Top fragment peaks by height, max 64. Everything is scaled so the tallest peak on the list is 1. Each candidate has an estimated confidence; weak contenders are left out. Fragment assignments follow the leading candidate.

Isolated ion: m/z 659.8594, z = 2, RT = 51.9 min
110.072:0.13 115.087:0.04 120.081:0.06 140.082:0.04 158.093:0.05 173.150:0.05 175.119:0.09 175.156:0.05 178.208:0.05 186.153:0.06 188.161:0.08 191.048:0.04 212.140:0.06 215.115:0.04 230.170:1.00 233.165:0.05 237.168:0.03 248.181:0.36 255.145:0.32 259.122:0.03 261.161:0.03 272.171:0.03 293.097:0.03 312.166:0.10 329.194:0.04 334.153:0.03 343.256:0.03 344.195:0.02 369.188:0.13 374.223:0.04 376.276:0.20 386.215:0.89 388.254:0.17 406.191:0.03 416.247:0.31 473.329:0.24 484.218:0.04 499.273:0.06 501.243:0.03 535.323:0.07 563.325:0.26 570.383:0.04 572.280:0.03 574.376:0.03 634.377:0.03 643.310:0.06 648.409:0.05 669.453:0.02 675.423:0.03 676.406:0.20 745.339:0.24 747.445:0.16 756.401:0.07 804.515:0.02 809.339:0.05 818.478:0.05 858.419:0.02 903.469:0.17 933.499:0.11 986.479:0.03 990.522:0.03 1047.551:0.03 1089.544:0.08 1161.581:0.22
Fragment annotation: 175.119: y1 +R | 272.171: y2 +P | 329.194: y3 +G | 386.215: y4 +G | 501.243: y5 +D | 572.280: y6 +A | 643.310: y7 +A | 756.401: y8 +I | 903.469: y9 +F | 416.247: b1 +[TMT6plex]-W | 563.325: b2 +F | 676.406: b3 +I | 747.445: b4 +A | 818.478: b5 +A | 933.499: b6 +D | 990.522: b7 +G | 1047.551: b8 +G | 158.093: y1-17 | 255.145: y2-17 | 312.166: y3-17 | 369.188: y4-17 | 484.218: y5-17 | 388.254: a1 | 535.323: a2 | 648.409: a3 | 233.165: internal FI-28 | 261.161: internal FI | 120.081: imm(F) | 230.170: whole tag
Sequence: [TMT6plex]-WFIAADGGPR
Match probability: 99%
Elemental formula: C59[13C]4H92N15[15N]O15 | Monoisotopic mass: 1317.7033 Da | Precursor error: +0.7 ppm | Intensity explained: 64% | Bonds covered: 9 of 9 | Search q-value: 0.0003 | Taxon: Mus musculus | Observed mass: 1317.704 Da | Specificity: one end was not made by the enzyme | Order not fixed by the main ion series: none

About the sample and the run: The sample was sourced from Mus musculus. The sample: run type: fraction series; material: soleus muscle. The enzyme used for digestion was trypsin. These are HCD spectra acquired on LTQ Orbitrap Elite.